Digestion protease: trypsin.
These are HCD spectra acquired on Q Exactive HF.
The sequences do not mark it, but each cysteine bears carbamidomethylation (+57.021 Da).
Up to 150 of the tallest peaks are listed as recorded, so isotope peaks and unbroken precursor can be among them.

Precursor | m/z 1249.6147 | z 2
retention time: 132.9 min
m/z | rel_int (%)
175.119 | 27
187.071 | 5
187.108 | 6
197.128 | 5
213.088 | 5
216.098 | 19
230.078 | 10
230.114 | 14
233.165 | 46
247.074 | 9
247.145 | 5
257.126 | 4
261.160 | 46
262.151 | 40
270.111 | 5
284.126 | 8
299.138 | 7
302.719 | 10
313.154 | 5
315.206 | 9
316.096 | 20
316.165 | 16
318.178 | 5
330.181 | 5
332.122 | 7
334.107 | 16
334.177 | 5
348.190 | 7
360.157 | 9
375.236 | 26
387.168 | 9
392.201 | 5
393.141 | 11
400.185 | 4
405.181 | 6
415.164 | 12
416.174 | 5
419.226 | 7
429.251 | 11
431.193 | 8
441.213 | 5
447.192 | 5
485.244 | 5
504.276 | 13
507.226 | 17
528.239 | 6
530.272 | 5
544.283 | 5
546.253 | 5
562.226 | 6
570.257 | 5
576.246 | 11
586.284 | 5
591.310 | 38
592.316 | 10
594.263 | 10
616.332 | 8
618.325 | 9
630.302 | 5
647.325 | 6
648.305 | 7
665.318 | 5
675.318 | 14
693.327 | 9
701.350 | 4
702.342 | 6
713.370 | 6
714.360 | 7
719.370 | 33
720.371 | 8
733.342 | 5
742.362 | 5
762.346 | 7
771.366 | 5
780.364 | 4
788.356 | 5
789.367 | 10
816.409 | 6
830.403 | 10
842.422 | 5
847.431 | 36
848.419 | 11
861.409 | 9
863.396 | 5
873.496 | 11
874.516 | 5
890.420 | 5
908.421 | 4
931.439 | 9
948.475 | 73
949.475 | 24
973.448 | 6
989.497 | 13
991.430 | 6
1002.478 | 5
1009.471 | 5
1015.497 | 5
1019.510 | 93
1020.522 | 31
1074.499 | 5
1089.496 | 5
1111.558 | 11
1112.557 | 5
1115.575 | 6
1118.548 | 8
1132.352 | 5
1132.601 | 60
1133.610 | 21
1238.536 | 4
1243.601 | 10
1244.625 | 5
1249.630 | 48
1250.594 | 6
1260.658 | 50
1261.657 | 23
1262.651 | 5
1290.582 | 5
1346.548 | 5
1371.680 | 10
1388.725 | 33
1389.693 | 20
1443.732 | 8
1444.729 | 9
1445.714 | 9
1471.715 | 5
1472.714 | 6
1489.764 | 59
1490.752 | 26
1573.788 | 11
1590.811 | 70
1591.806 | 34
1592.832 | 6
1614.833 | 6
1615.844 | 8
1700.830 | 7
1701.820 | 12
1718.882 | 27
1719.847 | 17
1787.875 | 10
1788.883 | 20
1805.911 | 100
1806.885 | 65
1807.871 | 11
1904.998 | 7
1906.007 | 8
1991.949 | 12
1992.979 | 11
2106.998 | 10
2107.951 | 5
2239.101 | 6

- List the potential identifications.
  FIMDSVSQTTQQLATQQSEISR 99%

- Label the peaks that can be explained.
  y16: 1805.911
y9: 1019.510
y8: 948.475
y14: 1590.811
y10: 1132.601
y13: 1489.764
y11: 1260.658
a2: 233.165
b2: 261.160
y2: 262.151
y5: 591.310
y7: 847.431
y14 iso1: 1591.806
y6: 719.370
y12: 1388.725
y9 iso1: 1020.522
y1: 175.119
y15: 1718.882
y3: 375.236
y8 iso1: 949.475
y11 iso1: 1261.657
y10 iso1: 1133.610
y16-NH3: 1788.883
internal MDS-H2O: 316.096
internal SQ: 216.098
b4: 507.226
internal MDS: 334.107
b6-H2O: 675.318
internal QT: 230.114
y4: 504.276
y15-NH3: 1701.820
y14-NH3: 1573.788
b5-H2O: 576.246
y12-NH3: 1371.680
y7-NH3: 830.403
y5 iso1: 592.316
b5: 594.263
y19: 2106.998
y16-H2O: 1787.875
internal MD: 247.074
b6: 693.327
y8-NH3: 931.439
internal IMD: 360.157
y17 iso1: 1906.007
y6 iso1: 720.371
b7-H2O: 762.346
y17: 1904.998
internal SV: 187.108
y13-NH3: 1472.714
y6-NH3: 702.342
y10-NH3: 1115.575
y11 iso2: 1262.651
b8-H2O: 890.420
b9: 1009.471
b3: 392.201
internal IMDS: 447.192
y9-NH3: 1002.478
y6-H2O: 701.350
b8: 908.421
b7: 780.364
internal QQ: 257.126

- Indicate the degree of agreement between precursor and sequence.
  Error +1.2 ppm vs. calculated m/z 1249.6132.

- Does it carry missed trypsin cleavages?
  It has none.

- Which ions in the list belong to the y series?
  y1, y2, y3, y4, y5, y6, y7, y8, y9, y10, y11, y12, y13, y14, y15, y16, y17 and y19.